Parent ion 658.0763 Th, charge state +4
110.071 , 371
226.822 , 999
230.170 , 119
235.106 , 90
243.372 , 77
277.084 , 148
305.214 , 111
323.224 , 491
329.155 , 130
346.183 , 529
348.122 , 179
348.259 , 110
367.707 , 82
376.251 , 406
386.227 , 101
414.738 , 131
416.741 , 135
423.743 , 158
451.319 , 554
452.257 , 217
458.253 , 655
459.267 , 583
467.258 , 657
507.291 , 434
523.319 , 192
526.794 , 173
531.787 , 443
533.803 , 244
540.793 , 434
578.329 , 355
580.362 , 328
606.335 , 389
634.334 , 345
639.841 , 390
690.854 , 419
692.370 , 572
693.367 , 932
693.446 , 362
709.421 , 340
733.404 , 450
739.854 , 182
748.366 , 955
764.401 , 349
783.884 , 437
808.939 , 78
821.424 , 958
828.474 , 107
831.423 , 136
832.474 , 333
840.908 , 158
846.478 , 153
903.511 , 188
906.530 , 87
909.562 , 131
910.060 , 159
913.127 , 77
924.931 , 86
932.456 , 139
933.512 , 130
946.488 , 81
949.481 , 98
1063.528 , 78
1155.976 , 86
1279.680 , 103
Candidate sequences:
1. [TMTpro]-AFVSHSFWNDANQGASFIGNR, very strong, 99%
Monoisotopic mass: 2628.2794 Da
Precursor error: -1.3 ppm
Share of listed intensity explained: 57%
Cleavages seen: 16 of 20
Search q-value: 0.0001
From protein: Maltoporin (lamB, Q6MNL8)
Taxon: Bdellovibrio bacteriovorus
Measured neutral mass: 2628.276 Da
Annotation: 110.07 is imm. H, 235.11 is int. SF, 305.21 is intact tag, 329.16 is y3-NH3+, 346.18 is y3+, 348.26 is a1+, 376.25 is b1+, 414.74 is b5-H2O++, 423.74 is b5++, 458.25 is b6-H2O++, 459.27 is y4+, 467.26 is b6++, 523.32 is b2+, 531.79 is b7-H2O++, 540.79 is b7++, 606.34 is y5+, 690.85 is b9++, 693.37 is y6+, 709.42 is b4+, 739.85 is b10-NH3++, 748.37 is b10++, 764.40 is y7+, 783.88 is b11++, 821.42 is y8+, 828.47 is b5-H2O+, 840.91 is b12++, 846.48 is b5+, 924.93 is b14-NH3++, 932.46 is y9-NH3+, 933.51 is b6+, 949.48 is y9+, 1063.53 is y10+

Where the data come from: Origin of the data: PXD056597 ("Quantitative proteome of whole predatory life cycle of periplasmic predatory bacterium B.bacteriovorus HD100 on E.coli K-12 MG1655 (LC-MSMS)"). This one is from Bdellovibrio bacteriovorus HD100. Sample conditions: strain: HD100 and K-12 MG1655; material: cell pellet; genotype: wild type; medium: Ca/HEPES buffer. Digested with trypsin. Acquisition was done on Orbitrap Fusion Lumos.